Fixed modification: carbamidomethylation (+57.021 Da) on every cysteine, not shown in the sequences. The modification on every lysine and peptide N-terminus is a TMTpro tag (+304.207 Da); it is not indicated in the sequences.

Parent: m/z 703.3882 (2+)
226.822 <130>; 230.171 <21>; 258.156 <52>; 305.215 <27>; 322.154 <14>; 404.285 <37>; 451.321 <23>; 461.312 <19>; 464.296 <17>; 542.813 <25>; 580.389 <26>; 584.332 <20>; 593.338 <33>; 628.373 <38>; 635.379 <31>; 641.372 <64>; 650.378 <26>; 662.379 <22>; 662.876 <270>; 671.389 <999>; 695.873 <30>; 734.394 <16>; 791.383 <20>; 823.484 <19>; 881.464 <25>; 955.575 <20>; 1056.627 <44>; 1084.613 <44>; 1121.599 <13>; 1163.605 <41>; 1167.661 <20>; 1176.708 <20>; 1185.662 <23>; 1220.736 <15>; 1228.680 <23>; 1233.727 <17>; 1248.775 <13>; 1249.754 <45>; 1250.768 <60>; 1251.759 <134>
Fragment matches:
- y2 +M[+15.9949]R, 322.15
- b1 +R, 461.31
- b5, 955.58
- b6 +E, 1084.61
- b6(2+), 542.81
- y2-CH4SO, 258.16
- y6-CH4SO, 734.39
- y7-CH4SO, 881.46
- a2, 580.39
- a6, 1056.63
- parent-CH4SO(2+), 671.39
- tag ion, 305.22
Call: RFPLHEM[+15.9949]R
Reliability: highly likely
Runners-up: none in contention
Formula: C56[13C]7H101N17[15N]2O15S
Monoisotopic mass: 1404.7621 Da
Precursor mass error: -0.2 ppm
Explained intensity: 52%
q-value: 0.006
Neutral mass: 1404.762 Da

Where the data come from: Protein digestion was performed with trypsin. The instrument used was Orbitrap Fusion Lumos.